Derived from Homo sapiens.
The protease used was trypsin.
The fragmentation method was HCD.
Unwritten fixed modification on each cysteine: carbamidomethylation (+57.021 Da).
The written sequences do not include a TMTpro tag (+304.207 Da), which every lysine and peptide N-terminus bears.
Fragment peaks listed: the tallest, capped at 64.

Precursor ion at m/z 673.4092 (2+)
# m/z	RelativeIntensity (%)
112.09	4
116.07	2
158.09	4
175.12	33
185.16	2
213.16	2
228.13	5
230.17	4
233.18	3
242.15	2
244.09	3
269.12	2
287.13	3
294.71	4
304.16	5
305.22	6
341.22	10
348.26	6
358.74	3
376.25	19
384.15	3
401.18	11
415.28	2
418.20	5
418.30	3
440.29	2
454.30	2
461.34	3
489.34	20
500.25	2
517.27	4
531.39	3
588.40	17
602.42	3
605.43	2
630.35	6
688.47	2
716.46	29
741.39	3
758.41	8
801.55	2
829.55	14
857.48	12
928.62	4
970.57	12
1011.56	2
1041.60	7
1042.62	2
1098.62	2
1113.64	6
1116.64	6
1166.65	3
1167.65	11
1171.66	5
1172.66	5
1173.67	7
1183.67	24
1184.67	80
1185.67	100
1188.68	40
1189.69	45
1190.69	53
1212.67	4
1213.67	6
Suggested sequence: AIVQLVNER [almost certain, 99%]
Formula: C53[13C]7H105N15[15N]2O17
Monoisotopic mass: 1344.8050 Da
Error: -0.8 ppm
Matched intensity: 35%
Bond coverage: 8 of 8
Source protein: Platelet-activating factor acetylhydrolase IB subunit alpha1 (PAFAH1B3, Q15102)
Position in protein: 119-127
Species: Homo sapiens
Explained peaks: {"y1 +R": 175.12, "y2 +E": 304.16, "y3 +N": 418.20, "y4 +V": 517.27, "y5 +L": 630.35, "y6 +Q": 758.41, "y7 +V": 857.48, "y8 +I": 970.57, "b1 +A": 376.25, "b2 +I": 489.34, "b3 +V": 588.40, "b4 +Q": 716.46, "b5 +L": 829.55, "b6 +V": 928.62, "y1-NH3": 158.09, "y2-NH3": 287.13, "y3-NH3": 401.18, "y4-NH3": 500.25, "y6-NH3": 741.39, "a1": 348.26, "a2": 461.34, "a4": 688.47, "a5": 801.55, "internal-IVQ": 341.22, "internal-VQLV": 440.29, "internal-IVQL": 454.30, "imm(R-NH3)": 112.09, "intact tag": 305.22}